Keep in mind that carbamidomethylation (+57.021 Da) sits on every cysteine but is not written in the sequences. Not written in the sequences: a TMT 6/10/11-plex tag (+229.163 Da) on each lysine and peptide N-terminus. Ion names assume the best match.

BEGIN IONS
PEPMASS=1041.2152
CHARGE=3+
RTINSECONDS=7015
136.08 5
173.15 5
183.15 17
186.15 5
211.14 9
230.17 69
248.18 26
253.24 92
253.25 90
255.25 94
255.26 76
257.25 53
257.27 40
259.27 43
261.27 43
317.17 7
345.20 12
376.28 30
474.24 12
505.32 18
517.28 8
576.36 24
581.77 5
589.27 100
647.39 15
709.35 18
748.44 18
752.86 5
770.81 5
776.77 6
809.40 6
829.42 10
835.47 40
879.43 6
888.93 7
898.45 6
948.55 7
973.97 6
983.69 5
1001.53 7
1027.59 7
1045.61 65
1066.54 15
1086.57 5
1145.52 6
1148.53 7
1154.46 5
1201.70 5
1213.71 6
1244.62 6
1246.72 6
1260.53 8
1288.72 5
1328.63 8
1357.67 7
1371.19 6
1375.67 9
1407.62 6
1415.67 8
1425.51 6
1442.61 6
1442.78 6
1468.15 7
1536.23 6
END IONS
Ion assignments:
- 376.28: y1 +K
- 505.32: y2 +E
- 576.36: y3 +A
- 647.39: y4 +A
- 748.44: y5 +T
- 835.47: y6 +S
- 1045.61: y8 +PI
- 345.20: b1 +D
- 474.24: b2 +E
- 589.27: b3 +D
- 709.35: b9 2+
- 752.86: b10 2+ +S
- 809.40: b11 2+ +I
- 1027.59: y8-H2O
- 879.43: b13-H2O 2+
- 973.97: b15-NH3 2+
- 829.42: internal PGSKDD
- 230.17: intact tag
Plausible peptides:
#1 DEDPGSKDDSIGTTSLPISTAAEK (very strong, 99%)
Elemental formula: C124[13C]12H224N29[15N]3O50; Calculated monoisotopic mass: 3120.6283 Da; Precursor error: -1.4 ppm; Share of listed intensity explained: 36%; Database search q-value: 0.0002; Precursor neutral mass: 3120.624 Da

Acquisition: The biological source of the sample is Mytilus galloprovincialis. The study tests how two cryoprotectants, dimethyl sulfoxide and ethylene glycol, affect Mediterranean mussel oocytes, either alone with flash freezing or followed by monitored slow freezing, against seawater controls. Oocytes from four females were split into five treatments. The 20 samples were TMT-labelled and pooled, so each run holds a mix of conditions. Experimental condition: material: oocytes; multiplexed conditions: seawater control, DMSO 1.5 M, ethylene glycol 1.5 M, each cryoprotectant with flash freezing or monitored slow freezing; fraction: 3. Digestion of the proteins employed trypsin. MS/MS acquired on LTQ Orbitrap Elite.